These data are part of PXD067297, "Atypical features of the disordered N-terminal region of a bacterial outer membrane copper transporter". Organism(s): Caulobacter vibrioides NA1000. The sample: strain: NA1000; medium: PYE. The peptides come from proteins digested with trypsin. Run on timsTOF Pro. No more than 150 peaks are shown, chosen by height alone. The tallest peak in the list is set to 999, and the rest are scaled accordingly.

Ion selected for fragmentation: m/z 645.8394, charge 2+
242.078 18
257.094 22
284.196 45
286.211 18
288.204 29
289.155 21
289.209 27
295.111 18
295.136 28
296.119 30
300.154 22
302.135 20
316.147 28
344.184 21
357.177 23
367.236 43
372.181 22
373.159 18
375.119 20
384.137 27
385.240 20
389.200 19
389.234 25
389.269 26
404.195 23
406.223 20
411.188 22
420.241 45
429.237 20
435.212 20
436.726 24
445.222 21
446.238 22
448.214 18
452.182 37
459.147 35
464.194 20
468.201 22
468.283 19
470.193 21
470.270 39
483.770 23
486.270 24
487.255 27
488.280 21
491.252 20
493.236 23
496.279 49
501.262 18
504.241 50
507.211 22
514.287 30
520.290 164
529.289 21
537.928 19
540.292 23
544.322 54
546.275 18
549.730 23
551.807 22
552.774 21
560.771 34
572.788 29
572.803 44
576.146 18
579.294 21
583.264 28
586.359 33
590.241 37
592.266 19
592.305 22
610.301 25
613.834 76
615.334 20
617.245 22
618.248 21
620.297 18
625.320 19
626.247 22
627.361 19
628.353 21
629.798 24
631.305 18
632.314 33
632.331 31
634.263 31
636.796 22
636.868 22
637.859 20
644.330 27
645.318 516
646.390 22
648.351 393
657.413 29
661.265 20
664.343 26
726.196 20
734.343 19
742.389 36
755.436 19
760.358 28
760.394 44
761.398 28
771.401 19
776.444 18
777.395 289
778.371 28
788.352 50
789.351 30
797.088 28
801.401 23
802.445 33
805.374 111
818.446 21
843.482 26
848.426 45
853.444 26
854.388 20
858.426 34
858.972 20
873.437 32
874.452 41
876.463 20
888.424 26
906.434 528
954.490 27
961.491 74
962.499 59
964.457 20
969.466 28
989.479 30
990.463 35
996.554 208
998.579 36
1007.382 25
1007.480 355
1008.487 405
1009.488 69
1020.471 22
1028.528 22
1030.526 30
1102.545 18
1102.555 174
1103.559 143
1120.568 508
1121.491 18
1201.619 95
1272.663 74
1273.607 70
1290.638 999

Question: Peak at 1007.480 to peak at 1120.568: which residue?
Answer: Taking the difference yields 113.088, in agreement with leucine or isoleucine (L/I), residue mass 113.084.

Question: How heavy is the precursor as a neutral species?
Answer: (m/z − 1.00728) × 2 = 1289.664 Da.

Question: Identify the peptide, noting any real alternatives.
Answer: AVLTEEQTMLR (0.99)

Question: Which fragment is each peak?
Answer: 284.196 [b3], 288.204 [y2], 344.184 [int. LTE], 367.236 [b4-H2O], 385.240 [b4], 389.200 [y6^2], 496.279 [b5-H2O], 504.241 [y8^2], 514.287 [b5], 520.290 [y4], 625.320 [b6-H2O], 648.351 [y5], 760.358 [y6-NH3], 777.395 [y6], 888.424 [y7-H2O], 906.434 [y7], 989.479 [y8-H2O], 990.463 [y8-NH3], 1007.480 [y8], 1008.487 [y8 isotope], 1009.488 [y8 2nd isotope], 1102.555 [y9-H2O], 1103.559 [y9-H2O isotope], 1120.568 [y9], 1201.619 [y10-H2O]

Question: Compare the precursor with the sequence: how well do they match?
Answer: Calculation gives m/z 645.8397, hence an error of -0.5 ppm.

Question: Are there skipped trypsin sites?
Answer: The peptide contains none.

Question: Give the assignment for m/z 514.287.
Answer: The peak at m/z 514.287 is the ion b5, which here means the first 5 residues (AVLTE), charge 1+.

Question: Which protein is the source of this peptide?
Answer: Acyl-CoA dehydrogenase, short-chain specific (CCNA_02129, A0A0H3C889), residues 2 to 12.